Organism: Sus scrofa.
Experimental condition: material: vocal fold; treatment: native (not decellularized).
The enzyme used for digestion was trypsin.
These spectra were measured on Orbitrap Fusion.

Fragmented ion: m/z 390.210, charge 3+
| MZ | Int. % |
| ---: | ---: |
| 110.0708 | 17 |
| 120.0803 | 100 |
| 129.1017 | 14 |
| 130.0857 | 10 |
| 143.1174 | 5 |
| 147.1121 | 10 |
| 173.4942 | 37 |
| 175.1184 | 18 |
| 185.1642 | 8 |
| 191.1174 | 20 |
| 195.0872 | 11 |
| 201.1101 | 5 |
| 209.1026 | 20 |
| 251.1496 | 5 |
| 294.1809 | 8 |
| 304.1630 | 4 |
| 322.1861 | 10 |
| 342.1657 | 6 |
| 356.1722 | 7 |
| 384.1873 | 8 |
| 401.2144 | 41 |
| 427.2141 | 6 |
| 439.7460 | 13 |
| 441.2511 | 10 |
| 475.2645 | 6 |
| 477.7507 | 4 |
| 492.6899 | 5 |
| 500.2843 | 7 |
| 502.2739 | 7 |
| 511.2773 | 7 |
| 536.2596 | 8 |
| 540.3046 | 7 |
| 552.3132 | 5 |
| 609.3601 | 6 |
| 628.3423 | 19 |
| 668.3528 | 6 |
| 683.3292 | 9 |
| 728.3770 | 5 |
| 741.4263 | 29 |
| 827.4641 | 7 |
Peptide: FGHTK[Carboxymethyl]VFFK [leaning]
Measured neutral mass: 1167.608 Da
Peaks accounted for:
110.07	immonium H
120.08	immonium F
129.10	y1-H2O
130.09	y1-NH3
147.11	y1
294.18	y2
356.17	b6-NH3++
441.25	y3
502.27	y8-H2O++
511.28	y8++
728.38	b6
827.46	y6